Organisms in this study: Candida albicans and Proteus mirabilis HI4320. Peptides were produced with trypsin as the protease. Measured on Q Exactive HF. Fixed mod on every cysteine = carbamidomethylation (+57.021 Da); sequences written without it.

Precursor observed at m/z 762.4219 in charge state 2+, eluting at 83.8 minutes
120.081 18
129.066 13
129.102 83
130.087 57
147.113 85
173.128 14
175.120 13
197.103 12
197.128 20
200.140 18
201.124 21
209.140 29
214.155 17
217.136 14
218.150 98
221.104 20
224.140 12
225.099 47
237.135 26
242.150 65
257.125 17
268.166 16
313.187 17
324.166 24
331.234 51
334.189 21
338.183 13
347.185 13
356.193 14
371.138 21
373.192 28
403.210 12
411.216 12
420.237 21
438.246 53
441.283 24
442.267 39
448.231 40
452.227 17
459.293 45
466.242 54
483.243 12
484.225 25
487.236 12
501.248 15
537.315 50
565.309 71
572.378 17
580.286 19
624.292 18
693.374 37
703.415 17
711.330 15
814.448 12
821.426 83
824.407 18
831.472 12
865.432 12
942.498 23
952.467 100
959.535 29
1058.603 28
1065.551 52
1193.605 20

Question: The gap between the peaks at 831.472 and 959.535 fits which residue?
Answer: The spacing comes out at 128.063. That corresponds to glutamine (Q), residue mass 128.059.

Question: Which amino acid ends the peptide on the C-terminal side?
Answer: K = lysine.

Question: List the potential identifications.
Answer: {"GALSHVQQMIQLAK": "near certain"}

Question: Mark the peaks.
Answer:
| m/z | ion |
|---|---|
| 129.066 | b2 |
| 129.102 | y1-H2O |
| 130.087 | y1-NH3 |
| 147.113 | y1 |
| 197.103 | int SH-CO |
| 200.140 | y2-H2O |
| 201.124 | y2-NH3 |
| 209.140 | int HV-CO |
| 214.155 | a3 |
| 218.150 | y2 |
| 224.140 | b3-H2O |
| 225.099 | int SH |
| 237.135 | int HV |
| 242.150 | b3 |
| 257.125 | int QQ |
| 313.187 | int QLA |
| 324.166 | int SHV |
| 331.234 | y3 |
| 338.183 | b7-H2O 2+ |
| 347.185 | b7 2+ |
| 356.193 | int VQQ |
| 373.192 | int QMI |
| 411.216 | b8 2+ |
| 438.246 | a5 |
| 441.283 | y4-H2O |
| 442.267 | y4-NH3 |
| 448.231 | b5-H2O |
| 452.227 | int SHVQ |
| 459.293 | y4 |
| 466.242 | b5 |
| 487.236 | int VQQM |
| 501.248 | int QQMI |
| 537.315 | a6 |
| 565.309 | b6 |
| 572.378 | y5 |
| 693.374 | b7 |
| 703.415 | y6 |
| 814.448 | y7-NH3 |
| 821.426 | b8 |
| 831.472 | y7 |
| 952.467 | b9 |
| 959.535 | y8 |
| 1058.603 | y9 |
| 1065.551 | b10 |
| 1193.605 | b11 |

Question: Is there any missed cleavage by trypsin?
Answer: No missed cleavages.